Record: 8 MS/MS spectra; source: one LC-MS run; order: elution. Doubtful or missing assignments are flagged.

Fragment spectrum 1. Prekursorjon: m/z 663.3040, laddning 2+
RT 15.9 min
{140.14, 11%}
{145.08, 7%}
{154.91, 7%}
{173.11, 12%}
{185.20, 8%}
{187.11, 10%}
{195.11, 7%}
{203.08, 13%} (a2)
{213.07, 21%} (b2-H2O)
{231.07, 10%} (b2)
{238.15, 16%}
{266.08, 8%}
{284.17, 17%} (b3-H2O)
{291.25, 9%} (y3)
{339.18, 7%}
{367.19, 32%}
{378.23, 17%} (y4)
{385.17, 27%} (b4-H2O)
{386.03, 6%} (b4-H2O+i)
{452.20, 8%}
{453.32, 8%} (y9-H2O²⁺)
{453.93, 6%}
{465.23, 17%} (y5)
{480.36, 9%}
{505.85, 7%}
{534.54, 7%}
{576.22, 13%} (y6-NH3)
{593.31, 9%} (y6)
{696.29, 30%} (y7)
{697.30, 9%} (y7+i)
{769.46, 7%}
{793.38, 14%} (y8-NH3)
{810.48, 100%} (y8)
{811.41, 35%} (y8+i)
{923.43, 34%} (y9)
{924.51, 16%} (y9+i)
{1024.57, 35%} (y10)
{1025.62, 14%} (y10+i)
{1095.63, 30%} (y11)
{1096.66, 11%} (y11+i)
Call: ETATLNCQSSGSK
Match confidence: secure, 99%
PTMs: none

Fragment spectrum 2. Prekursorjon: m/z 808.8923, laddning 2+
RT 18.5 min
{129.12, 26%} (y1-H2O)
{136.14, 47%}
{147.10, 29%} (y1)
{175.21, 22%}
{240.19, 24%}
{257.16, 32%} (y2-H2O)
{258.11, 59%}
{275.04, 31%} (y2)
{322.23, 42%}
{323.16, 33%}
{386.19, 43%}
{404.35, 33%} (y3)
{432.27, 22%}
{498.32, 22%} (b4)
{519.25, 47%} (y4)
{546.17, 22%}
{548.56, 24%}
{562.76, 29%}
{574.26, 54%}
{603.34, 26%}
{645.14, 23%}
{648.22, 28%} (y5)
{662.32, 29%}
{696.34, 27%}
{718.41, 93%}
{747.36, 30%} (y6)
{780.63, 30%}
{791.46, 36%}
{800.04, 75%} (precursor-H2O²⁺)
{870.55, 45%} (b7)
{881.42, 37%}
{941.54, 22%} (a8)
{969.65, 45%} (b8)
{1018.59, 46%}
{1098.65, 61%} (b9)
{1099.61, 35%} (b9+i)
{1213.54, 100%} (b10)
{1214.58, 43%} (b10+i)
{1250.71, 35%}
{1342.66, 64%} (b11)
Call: VRELENEVEN[+0.9840]EQK
Match confidence: secure, 99%
PTMs: deamidation on N10

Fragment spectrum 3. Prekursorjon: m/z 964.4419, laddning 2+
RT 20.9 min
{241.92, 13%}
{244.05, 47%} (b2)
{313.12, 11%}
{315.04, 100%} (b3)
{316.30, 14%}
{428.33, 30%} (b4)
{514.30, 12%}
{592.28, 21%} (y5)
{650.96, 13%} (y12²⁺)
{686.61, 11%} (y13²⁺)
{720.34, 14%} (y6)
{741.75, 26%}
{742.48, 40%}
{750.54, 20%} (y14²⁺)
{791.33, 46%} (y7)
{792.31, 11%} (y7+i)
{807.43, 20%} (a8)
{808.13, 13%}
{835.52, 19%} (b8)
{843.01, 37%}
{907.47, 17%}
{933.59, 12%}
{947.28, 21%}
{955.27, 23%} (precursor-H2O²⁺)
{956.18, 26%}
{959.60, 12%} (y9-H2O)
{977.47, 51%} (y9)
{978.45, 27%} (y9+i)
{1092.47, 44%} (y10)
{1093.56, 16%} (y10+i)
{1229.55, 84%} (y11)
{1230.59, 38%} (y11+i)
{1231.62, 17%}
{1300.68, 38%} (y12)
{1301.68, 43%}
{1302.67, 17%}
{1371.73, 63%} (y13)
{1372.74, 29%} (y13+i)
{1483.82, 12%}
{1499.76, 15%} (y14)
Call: NEAIQAAHDSVAQEGQCR via the M+1 peak
Match confidence: secure, 99%
PTMs: none

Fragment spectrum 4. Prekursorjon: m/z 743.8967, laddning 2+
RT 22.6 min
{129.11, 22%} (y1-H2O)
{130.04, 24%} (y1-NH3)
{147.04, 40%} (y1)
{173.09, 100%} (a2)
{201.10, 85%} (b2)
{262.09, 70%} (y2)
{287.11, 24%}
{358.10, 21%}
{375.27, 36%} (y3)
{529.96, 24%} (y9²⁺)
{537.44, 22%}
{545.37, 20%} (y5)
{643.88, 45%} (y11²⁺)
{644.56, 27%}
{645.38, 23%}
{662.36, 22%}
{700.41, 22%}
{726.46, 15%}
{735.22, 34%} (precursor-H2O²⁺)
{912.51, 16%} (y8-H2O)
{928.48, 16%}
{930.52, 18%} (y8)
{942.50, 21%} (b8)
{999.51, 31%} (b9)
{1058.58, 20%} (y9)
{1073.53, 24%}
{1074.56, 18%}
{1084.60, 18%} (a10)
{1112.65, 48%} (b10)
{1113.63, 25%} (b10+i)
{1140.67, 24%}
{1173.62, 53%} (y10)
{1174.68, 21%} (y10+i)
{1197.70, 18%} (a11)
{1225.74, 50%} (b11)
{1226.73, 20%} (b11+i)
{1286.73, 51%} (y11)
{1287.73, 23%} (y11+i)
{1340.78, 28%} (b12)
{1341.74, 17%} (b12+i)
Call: TVIDQNRDGIIDK
Match confidence: secure, 99%
PTMs: none

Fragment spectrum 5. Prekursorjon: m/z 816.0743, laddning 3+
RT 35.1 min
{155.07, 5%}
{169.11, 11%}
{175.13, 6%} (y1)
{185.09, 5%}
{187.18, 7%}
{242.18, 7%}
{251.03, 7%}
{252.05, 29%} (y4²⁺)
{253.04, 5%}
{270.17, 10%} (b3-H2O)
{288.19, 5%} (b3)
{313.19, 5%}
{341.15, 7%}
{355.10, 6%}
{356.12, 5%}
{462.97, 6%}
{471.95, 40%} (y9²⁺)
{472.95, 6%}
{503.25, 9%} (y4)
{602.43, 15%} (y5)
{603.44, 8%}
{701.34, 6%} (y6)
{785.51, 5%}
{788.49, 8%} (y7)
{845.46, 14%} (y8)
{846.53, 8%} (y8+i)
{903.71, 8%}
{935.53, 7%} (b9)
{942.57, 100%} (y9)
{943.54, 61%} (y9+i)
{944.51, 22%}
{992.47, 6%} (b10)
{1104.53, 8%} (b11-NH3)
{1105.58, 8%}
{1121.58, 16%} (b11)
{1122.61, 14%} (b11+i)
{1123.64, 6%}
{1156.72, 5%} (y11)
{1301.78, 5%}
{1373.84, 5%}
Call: ICAFNTEGVGEPATIPGSVVAQER via the M+1 peak
Match confidence: secure, 98%
PTMs: none

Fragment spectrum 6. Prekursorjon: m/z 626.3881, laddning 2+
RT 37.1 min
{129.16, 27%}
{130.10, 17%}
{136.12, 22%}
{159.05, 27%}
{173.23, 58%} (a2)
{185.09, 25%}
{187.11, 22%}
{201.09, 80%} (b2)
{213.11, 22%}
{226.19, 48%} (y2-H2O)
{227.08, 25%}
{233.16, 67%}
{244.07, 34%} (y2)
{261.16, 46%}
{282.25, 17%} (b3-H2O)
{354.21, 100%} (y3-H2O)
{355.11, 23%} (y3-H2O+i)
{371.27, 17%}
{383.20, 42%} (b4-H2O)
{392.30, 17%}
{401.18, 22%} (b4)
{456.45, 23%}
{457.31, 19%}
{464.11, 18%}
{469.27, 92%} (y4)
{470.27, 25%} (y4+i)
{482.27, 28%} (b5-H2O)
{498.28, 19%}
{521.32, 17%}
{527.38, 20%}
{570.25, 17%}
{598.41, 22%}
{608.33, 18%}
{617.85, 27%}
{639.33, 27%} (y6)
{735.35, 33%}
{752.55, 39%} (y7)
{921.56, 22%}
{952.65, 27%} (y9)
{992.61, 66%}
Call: SLVTVLGIPQKP
Match confidence: secure, 99%
PTMs: none

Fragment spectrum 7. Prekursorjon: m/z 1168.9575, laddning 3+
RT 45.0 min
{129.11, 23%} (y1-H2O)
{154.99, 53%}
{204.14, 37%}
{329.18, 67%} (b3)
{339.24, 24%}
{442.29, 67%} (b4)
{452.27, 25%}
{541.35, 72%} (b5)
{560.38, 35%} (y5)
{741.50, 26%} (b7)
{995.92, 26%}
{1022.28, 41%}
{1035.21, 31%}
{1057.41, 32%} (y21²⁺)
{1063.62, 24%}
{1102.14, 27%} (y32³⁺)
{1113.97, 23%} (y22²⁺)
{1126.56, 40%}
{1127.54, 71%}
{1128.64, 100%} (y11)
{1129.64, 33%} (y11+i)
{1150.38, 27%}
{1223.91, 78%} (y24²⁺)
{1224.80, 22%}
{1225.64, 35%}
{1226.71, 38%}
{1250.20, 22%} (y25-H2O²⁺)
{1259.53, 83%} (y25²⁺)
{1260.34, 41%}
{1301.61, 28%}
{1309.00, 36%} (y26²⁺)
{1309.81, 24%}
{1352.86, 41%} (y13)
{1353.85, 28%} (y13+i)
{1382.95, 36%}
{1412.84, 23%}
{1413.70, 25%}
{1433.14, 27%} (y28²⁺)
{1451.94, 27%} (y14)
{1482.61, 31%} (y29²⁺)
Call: AEQLVVTFVAGYIAGVFCAIVSHPADSVVSVLNK via the M+1 peak
Match confidence: favoured, 70%
Lower-ranked matches: AEQLVVTFVAGYIAGVFCAIVSHPADSVVSVLN[+0.9840]K (outside chance, 20%)
The extra dalton could be deamidation or an isotope peak.

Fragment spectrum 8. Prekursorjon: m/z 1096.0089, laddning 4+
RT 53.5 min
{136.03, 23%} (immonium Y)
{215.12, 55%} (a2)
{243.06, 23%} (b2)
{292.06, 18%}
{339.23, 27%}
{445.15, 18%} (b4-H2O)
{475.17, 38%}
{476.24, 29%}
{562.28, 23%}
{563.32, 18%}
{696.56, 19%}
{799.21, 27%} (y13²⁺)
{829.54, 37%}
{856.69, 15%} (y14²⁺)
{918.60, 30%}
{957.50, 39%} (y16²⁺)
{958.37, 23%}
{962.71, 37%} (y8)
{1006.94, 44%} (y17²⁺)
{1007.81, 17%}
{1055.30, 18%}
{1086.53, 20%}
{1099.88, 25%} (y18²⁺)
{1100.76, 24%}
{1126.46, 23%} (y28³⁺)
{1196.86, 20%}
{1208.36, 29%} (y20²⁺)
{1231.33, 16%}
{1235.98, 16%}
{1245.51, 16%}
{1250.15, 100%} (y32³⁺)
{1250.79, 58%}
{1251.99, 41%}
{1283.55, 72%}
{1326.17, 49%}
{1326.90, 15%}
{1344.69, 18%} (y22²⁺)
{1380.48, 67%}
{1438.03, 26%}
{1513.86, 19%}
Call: EIYGAVGSQVTLHCSFWSSEWVSDDISFTWRYQPEGGR via the M+1 peak
Match confidence: probable, 90%
PTMs: none

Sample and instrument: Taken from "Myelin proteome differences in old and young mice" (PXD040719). Species: Mus musculus. Myelin isolated by sucrose gradient ultracentrifugation; SDS/DTT lysis, iodoacetamide alkylation, acetone precipitation, LysC/trypsin digestion, HLB desalting; nanoAcquity C18 nanoLC with Orbitrap Fusion Lumos, label-free DDA, MaxQuant iBAQ. Sample details: strain: C57BL/6J; material: sciatic nerve myelin fraction (pooled nerves); extract: myelin isolated by sucrose gradient ultracentrifugation. The proteins were cleaved with trypsin. Instrument = Orbitrap Fusion Lumos; fragmentation = HCD. Low-resolution MS/MS; allow 0.5 m/z on fragment masses.